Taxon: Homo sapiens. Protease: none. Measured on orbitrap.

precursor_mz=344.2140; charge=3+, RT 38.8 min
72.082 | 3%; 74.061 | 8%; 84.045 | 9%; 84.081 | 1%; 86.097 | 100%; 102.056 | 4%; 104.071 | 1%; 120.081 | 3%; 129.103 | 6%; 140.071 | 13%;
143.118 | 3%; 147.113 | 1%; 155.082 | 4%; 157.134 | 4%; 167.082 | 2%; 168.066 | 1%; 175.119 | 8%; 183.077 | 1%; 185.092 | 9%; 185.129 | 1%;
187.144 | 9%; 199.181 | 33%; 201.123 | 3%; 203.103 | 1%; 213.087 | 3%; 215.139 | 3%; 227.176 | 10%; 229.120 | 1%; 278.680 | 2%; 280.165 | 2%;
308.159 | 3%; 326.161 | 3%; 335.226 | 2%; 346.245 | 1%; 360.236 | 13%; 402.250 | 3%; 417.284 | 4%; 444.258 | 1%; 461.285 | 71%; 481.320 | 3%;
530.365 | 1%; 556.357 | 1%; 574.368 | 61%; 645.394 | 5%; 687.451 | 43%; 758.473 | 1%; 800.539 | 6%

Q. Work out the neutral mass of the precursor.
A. 1029.620 Da, found by subtracting 1.00728 from the m/z and multiplying the difference by 3.

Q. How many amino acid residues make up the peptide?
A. The peptide has 9 residues.

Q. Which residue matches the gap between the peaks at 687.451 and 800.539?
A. The observed gap, 113.088, agrees with the residue mass of leucine or isoleucine (L/I), 113.084.

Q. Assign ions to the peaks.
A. 74.06 immonium T; 84.05 immonium E-18; 84.08 immonium K-17; 86.10 immonium L/I; 102.06 a(1); 175.12 y(1); 187.14 internal TI-28; 199.18 internal II-28; 203.10 a(2); 213.09 b(2)-18; 215.14 internal TI; 227.18 internal II; 278.68 y(5)-18^2; 335.23 y(6)-18^2; 360.24 y(3); 444.26 y(4)-17; 461.29 y(4); 556.36 y(5)-18; 574.37 y(5); 687.45 y(6); 800.54 y(7)

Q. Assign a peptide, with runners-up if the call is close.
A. ETIIITGKR [99%]

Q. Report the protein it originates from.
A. Vigilin (HDLBP, Q00341), residues 625 to 633.

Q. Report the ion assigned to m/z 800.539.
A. It is y(7) at m/z 800.539: the last 7 residues (IIITGKR), charge 1+.

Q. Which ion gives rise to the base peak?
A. The peak at m/z 86.097 is assigned to immonium L/I, which represents the immonium ion of leucine or isoleucine.